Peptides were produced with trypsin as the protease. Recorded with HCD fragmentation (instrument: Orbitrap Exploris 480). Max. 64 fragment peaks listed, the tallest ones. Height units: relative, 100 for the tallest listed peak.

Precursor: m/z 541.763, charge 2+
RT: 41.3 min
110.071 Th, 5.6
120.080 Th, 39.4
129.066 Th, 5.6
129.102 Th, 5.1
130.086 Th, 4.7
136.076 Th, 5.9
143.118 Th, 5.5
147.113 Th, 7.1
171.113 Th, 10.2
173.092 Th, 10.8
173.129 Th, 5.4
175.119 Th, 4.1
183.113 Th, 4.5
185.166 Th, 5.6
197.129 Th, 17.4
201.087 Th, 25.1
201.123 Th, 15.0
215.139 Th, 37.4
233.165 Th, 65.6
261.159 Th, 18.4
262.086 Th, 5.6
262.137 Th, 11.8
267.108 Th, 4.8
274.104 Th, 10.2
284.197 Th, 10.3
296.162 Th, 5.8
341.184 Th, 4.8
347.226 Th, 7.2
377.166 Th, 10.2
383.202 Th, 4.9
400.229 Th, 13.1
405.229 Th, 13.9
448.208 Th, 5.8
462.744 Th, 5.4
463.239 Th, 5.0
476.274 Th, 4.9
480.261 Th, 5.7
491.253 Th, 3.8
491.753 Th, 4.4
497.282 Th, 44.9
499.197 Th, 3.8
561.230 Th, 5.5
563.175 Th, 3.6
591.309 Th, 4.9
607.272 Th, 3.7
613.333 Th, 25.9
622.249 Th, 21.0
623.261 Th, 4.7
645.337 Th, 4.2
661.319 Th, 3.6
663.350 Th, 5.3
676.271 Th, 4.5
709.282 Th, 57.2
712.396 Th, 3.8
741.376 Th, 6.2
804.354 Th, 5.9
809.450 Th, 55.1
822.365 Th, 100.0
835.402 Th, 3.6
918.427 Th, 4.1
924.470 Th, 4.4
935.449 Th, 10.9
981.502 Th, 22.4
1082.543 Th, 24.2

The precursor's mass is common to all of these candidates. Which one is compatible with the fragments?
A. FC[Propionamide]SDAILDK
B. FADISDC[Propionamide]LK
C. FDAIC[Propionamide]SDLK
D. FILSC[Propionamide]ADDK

It is D, FILSC[Propionamide]ADDK. Looking at matched b and y ions, we get 3 for A, 2 for B, 2 for C and 9 for D.

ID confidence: fairly confident, 90%
Matched peaks: immonium F = 120.080, y1-H2O = 129.102, y1-NH3 = 130.086, y1 = 147.113, int(LS-CO) = 173.129, int(LS-H2O) = 183.113, int(LS) = 201.123, a2 = 233.165, b2 = 261.159, int(SC[Propionamide]) = 262.086, y2 = 262.137, y3 = 377.166, y4 = 448.208, y5 = 622.249, y6 = 709.282, y7-H2O = 804.354, y7 = 822.365, y8-NH3 = 918.427, y8 = 935.449